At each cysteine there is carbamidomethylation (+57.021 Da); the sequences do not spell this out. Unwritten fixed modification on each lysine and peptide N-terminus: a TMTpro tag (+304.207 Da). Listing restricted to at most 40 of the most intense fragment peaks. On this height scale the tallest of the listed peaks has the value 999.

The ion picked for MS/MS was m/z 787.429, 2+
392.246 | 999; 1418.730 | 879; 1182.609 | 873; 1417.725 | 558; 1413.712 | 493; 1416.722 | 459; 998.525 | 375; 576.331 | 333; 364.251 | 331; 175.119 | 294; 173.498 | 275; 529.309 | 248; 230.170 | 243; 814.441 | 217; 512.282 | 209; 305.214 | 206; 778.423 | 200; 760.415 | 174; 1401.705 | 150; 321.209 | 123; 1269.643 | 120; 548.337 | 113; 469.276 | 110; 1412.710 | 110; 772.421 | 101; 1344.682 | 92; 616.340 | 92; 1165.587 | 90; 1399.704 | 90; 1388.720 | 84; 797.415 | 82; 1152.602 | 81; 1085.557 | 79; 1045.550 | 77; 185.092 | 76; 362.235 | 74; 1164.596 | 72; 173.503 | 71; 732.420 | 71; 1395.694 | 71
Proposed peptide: SPSPSPTSPGSLR
Confidence in the match: 0.99
PTMs: only the fixed ones; Calculated mass: 1572.8432 Da; Source protein: Serine/threonine-protein kinase DCLK1 (Dclk1, O08875); Protein positions: 23-35; Taxon: Rattus norvegicus; Order not fixed by the main ion series: P4-S5, P6-T7, P9-L12
Labelled peaks:
175.119	y1
185.092	internal PS
305.214	cleaved tag
364.251	a1
392.246	b1
512.282	y5-NH3
529.309	y5
548.337	a3
576.331	b3
616.340	y6
732.420	a5
760.415	b5
778.423	p-H2O++
797.415	y8-NH3
814.441	y8
998.525	y10
1045.550	b8
1085.557	y11
1164.596	y12-H2O
1165.587	y12-NH3
1182.609	y12

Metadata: Sampled organism(s): Rattus norvegicus. Sample details: material: whole brain. The enzyme used for digestion was trypsin. Instrument used: Orbitrap Fusion. Fragmentation used: HCD.